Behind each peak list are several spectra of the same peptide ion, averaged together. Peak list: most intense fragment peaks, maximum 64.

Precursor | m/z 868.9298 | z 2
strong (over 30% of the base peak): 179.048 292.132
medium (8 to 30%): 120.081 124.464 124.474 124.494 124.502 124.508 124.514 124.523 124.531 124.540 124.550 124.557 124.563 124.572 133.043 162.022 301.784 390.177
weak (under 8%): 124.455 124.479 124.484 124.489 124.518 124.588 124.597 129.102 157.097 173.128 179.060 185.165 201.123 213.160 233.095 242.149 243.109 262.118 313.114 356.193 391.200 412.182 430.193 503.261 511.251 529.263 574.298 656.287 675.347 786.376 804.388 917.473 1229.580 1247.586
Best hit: FNQLATEIDNTVVLC[+57.0215]
Confidence: 0.99
Runners-up: n/a
Modified residues: carbamidomethylation on C15
Theoretical neutral mass: 1735.8451 Da
Matched intensity: 48%
Bonds covered: 11 of 14
From protein: Thiol peroxidase (tpx, P0A862)
Location: 68-82
What each peak is: {"y1 +C[+57.0215]": 179.048, "y2 +L": 292.132, "y3 +V": 391.200, "b2 +FN": 262.118, "b3 +Q": 390.177, "b4 +L": 503.261, "b5 +A": 574.298, "b6 +T": 675.347, "b7 +E": 804.388, "b8 +I": 917.473, "b11 +DNT": 1247.586, "b7-H2O": 786.376, "b11-H2O": 1229.580, "TV-CO internal": 173.128, "VL-CO internal": 185.165, "TV internal": 201.123, "VL internal": 213.160, "QL internal": 242.149, "NQ internal": 243.109, "NQL internal": 356.193, "DNTV internal": 430.193, "imm(F)": 120.081, "imm(C(cam))": 133.043}

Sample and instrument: Derived from Escherichia coli. Fragmentation by HCD.